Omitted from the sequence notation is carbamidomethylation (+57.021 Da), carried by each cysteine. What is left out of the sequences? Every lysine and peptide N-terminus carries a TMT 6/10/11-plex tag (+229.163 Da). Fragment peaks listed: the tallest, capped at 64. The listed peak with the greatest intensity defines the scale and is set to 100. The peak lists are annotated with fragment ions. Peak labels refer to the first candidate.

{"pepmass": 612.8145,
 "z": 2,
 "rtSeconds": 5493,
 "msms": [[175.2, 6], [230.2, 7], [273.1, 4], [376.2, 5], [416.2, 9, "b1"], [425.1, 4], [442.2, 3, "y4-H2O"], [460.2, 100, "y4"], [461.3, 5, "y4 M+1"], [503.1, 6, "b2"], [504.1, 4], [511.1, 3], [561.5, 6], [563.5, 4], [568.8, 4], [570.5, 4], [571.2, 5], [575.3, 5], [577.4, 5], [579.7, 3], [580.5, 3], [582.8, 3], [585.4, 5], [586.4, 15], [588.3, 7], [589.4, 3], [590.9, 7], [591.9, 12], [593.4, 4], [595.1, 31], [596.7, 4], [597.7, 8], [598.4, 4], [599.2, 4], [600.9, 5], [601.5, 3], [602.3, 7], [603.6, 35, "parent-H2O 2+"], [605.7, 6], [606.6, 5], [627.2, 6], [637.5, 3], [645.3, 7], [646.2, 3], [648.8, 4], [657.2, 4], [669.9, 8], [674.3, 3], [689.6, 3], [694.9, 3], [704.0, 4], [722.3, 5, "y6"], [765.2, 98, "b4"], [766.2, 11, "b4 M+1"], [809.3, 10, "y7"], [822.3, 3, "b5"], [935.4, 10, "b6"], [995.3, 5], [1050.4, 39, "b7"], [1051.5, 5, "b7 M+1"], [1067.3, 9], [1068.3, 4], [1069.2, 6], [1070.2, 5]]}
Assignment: WSFDGIDR - 99%
Chemical formula: C53[13C]4H82N13[15N]O16
Calculated mass: 1223.6138 Da
Bonds covered: 6 of 7
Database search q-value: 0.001
Order not fixed by the main ion series: F3-D4

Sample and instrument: Sample source (organism): Mus musculus. Enzyme used for proteolysis: trypsin. Frag. method: CID. Fragments were measured at unit resolution, so match them within 0.5 m/z.